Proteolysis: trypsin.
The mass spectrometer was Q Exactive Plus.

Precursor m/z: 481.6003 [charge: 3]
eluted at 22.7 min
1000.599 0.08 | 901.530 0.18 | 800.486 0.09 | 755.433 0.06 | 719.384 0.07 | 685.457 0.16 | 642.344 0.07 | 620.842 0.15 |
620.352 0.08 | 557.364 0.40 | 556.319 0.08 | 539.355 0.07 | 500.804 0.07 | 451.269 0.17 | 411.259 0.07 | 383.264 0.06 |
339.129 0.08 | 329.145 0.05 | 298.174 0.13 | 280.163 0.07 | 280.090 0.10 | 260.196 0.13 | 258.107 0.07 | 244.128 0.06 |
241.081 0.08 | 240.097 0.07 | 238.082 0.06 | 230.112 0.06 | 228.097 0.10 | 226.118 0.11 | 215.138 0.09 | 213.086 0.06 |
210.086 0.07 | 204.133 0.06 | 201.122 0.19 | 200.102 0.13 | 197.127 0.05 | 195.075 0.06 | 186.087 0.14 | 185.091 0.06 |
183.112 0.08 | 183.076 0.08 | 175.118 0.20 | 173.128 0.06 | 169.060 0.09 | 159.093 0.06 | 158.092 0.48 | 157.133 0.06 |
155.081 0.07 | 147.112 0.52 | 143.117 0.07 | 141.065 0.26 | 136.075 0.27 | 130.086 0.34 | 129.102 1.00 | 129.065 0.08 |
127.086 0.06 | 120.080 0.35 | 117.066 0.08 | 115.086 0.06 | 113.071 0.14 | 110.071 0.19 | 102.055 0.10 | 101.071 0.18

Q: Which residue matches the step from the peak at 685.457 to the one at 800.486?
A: A difference of 115.029 is observed; it matches aspartate (D), residue mass 115.027.

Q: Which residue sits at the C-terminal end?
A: K, that is, lysine.

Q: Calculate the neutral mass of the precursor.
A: M = (m/z − 1.00728) × 3 = 1441.779 Da.

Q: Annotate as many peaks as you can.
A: {"immonium Q": 101.071, "immonium E": 102.055, "y1-H2O": 129.102, "y1-NH3": 130.086, "y1": 147.112, "a2": 158.092, "a2 isotope": 159.093, "b2-NH3": 169.060, "b2": 186.087, "y2": 260.196, "int. PSL-H2O": 280.163, "int. PSL": 298.174, "int. AQE": 329.145, "int. PSLI": 411.259, "y8++": 451.269, "y9++": 500.804, "y5-H2O": 539.355, "y10-H2O++": 556.319, "y5": 557.364, "y11-H2O++": 620.352, "y11-NH3++": 620.842, "y6": 685.457, "y7": 800.486, "y8": 901.530, "y9": 1000.599}

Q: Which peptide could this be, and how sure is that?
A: NAQEVTDKPSLIK (confidence 99%)

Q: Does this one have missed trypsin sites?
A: Zero.

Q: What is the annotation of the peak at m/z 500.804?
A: The ion at m/z 500.804 is y9++, corresponding to the last 9 residues (VTDKPSLIK), charge 2+.

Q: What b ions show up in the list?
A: b2.